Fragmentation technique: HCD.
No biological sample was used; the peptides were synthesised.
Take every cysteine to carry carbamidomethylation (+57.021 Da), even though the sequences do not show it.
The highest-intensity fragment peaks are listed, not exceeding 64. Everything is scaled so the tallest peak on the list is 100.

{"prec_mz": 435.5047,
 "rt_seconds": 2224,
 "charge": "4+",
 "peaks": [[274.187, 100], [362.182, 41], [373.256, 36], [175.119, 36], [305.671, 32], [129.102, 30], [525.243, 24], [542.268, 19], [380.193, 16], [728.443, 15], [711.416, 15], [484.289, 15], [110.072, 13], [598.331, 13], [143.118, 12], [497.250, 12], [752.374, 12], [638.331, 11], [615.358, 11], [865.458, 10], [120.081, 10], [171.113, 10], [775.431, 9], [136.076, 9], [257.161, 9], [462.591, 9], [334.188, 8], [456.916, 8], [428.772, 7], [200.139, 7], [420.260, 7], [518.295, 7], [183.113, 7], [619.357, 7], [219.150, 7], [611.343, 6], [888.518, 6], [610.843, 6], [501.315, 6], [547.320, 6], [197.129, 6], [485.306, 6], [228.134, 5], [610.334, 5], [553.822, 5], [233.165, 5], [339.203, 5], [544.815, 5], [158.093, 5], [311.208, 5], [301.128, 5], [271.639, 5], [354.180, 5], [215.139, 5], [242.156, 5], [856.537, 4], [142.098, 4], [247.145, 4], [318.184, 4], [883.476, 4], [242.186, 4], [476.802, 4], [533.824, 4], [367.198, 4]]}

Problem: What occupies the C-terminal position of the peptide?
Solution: Arginine, R.

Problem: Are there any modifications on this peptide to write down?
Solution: None to report.

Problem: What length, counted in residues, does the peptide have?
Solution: The peptide has 14 residues.

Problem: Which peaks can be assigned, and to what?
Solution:
175.119,y1 +R
274.187,y2 +V
373.256,y3 +V
501.315,y4 +Q
615.358,y5 +N
728.443,y6 +L
856.537,y7 +K
428.772,y7^2
380.193,b3 +ELH
883.476,b7
158.093,y1-NH3
257.161,y2-NH3
484.289,y4-NH3
598.331,y5-NH3
711.416,y6-NH3
420.260,y7-NH3^2
476.802,y8-NH3^2
533.824,y9-NH3^2
362.182,b3-H2O
525.243,b4-H2O
638.331,b5-H2O
752.374,b6-H2O
865.458,b7-H2O
553.822,b9-H2O^2
610.843,b10-H2O^2
215.139,a2
200.139,internal IN-CO
228.134,internal IN
242.186,internal LK
301.128,internal HY
110.072,H immonium
136.076,Y immonium
611.343,b10-H2O^2 M+1

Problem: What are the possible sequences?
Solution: ELHYINLKLNQVVR (confident, 99%)